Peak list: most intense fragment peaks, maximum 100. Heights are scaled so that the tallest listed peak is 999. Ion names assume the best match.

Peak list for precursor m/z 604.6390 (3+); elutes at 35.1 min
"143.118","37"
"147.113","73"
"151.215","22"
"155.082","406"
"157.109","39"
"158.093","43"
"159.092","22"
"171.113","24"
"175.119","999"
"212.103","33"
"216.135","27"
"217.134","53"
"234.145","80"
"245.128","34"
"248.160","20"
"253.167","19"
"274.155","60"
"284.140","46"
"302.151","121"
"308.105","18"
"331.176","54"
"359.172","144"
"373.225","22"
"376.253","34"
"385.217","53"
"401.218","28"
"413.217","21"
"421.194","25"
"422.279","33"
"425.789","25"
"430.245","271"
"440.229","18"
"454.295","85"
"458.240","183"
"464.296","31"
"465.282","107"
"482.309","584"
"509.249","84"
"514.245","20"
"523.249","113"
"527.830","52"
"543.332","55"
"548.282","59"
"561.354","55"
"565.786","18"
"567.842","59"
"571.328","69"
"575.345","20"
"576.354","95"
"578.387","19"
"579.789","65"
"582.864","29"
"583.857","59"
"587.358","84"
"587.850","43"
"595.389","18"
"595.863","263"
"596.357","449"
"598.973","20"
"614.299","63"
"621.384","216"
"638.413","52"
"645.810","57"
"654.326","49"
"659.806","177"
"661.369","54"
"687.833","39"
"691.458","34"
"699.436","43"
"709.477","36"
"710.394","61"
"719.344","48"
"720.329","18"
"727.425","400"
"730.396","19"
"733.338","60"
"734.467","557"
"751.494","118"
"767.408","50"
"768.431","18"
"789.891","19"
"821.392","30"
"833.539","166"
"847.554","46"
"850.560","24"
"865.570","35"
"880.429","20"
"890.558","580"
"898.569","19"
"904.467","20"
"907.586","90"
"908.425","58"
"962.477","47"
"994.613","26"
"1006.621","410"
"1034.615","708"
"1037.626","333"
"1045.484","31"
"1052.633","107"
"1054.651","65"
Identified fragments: 147.113 y1, 234.145 y2, 654.326 y5, 767.408 y6, 904.467 y7, 385.217 b3, 548.282 b4, 661.369 b5, 821.392 b6, 908.425 b7, 1045.484 b8, 523.249 b8++, 579.789 b9++, 659.806 b10++, 733.338 b11++, 789.891 b12++, 216.135 y2-H2O, 253.167 b2-NH3, 514.245 b8-H2O++, 880.429 a7
Sequence: RIDYLC[+57.0215]SHLC[+57.0215]FLSK (high)
Theoretical neutral mass: 1810.8858 Da
Bond coverage: 11 of 13
Precursor neutral mass: 1810.895 Da

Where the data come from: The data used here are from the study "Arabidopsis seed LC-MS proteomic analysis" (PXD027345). The material is from Arabidopsis thaliana. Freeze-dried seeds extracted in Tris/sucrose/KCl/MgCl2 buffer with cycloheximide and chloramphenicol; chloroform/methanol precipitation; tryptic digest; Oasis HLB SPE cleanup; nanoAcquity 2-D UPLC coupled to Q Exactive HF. Conditions of this sample: strain: Columbia-0; material: germinating seeds; genotype: wild type; extract: total protein, chloroform/methanol precipitation, tryptic digest. The proteins were cleaved with trypsin. Instrument = Q Exactive HF; fragmentation = HCD.